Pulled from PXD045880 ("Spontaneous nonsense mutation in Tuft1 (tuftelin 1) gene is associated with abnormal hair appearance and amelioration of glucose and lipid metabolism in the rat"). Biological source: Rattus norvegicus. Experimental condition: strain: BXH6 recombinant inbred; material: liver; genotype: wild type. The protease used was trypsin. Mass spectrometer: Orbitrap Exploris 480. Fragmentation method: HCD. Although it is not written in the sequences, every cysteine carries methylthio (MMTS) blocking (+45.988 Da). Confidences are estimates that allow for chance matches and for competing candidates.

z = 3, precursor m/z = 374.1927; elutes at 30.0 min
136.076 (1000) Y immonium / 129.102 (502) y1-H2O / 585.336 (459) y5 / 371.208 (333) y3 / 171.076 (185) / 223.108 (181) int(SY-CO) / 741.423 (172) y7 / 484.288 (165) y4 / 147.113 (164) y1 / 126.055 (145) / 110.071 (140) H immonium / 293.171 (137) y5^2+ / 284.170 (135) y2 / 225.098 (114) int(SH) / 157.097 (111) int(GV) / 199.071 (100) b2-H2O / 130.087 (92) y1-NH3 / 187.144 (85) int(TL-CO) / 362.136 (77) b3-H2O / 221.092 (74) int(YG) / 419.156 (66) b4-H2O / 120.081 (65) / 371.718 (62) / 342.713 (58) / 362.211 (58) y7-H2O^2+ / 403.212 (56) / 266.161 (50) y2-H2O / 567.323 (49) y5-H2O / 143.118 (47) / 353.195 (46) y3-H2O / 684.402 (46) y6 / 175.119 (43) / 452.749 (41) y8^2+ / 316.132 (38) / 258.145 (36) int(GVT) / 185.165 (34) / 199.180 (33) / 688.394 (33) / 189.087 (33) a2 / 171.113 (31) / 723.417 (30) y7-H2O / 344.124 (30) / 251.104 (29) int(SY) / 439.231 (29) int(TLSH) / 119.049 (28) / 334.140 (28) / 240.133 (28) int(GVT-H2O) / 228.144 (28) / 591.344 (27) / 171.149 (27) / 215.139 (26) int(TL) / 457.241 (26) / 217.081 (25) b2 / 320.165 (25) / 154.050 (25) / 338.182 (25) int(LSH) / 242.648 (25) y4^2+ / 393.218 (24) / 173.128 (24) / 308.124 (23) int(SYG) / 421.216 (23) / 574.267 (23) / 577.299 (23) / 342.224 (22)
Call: ESYGVTLSHK (confidence 99%)
Chemical formula: C49H77N13O17 | Theoretical neutral mass: 1119.5560 Da | Precursor mass error: +0.2 ppm | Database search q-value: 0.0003 | Protein: OCIA domain-containing protein 1 (Ociad1, Q5XIG4) | Taxon: Rattus norvegicus